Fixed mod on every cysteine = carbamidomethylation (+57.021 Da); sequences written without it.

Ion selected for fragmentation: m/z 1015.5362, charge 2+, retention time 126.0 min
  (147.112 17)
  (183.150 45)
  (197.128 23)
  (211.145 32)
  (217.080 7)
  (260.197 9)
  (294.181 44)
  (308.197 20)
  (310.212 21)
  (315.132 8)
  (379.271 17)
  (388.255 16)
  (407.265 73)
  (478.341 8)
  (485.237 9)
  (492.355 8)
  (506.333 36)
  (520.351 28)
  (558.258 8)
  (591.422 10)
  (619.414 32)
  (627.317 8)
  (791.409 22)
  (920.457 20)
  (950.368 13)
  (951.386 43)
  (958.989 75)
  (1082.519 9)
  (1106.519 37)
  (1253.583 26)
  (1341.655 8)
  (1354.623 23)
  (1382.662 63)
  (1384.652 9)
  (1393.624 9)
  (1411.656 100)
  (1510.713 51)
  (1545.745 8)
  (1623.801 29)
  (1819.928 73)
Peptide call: LPPVLVGTFGEESGMQGALK
Estimated confidence: 99%
Calculated mass: 2029.0554 Da | Intensity explained: 82% | Bond coverage: 14 of 19 | Neutral mass: 2029.058 Da | Order not shown by the fragments: G10-E11, S13-Q16, G17-A18
Fragment annotation: 147.112 [y(1)], 183.150 [a(2)], 197.128 [int(PV)], 211.145 [b(2)], 217.080 [int(ES)], 260.197 [y(2)], 294.181 [int(PPV)], 308.197 [b(3)], 310.212 [int(PVL)], 379.271 [a(4)], 388.255 [y(4)], 407.265 [b(4)], 492.355 [a(5)], 506.333 [int(PPVLV)], 520.351 [b(5)], 591.422 [a(6)], 619.414 [b(6)], 791.409 [y(8)], 920.457 [y(9)], 958.989 [y(19)++], 1106.519 [y(11)], 1253.583 [y(12)], 1354.623 [y(13)], 1393.624 [y(14)-H2O], 1411.656 [y(14)], 1510.713 [y(15)], 1623.801 [y(16)], 1819.928 [y(18)]

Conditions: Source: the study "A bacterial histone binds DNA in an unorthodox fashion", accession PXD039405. Sample conditions: organism: Bdellovibrio bacteriovorus; material: cells; extract: whole cell extract; method: Q Exactive, HCD, 120 min gradient. Protease: trypsin. Fragmented by HCD.